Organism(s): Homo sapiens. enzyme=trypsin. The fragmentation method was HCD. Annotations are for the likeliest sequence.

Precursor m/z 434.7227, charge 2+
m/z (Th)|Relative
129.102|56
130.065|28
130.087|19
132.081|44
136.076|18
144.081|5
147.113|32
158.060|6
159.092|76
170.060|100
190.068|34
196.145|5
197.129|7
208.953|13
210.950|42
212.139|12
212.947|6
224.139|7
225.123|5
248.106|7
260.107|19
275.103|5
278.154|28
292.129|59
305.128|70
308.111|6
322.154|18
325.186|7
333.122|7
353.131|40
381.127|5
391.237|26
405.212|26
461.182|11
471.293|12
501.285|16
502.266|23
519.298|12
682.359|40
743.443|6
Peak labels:
129.102,y1-H2O+
130.087,y1-NH3+
136.076,Imm-Y
147.113,y1+
159.092,Imm-W
278.154,y2+
322.154,a2+
391.237,y3+
405.212,internal YQI
461.182,b3-NH3+
501.285,y4-H2O+
502.266,y4-NH3+
519.298,y4+
682.359,y5+
Peptide candidates:
- WYQIMK - 99%
Mods: none | Formula: C42H61N9O9S | Monoisotopic mass: 867.4313 Da | Intensity explained: 42% | Protein: TATA box-binding protein-associated factor RNA polymerase I subunit B (TAF1B, Q53T94) | Protein positions: 403-408 | Organism: Homo sapiens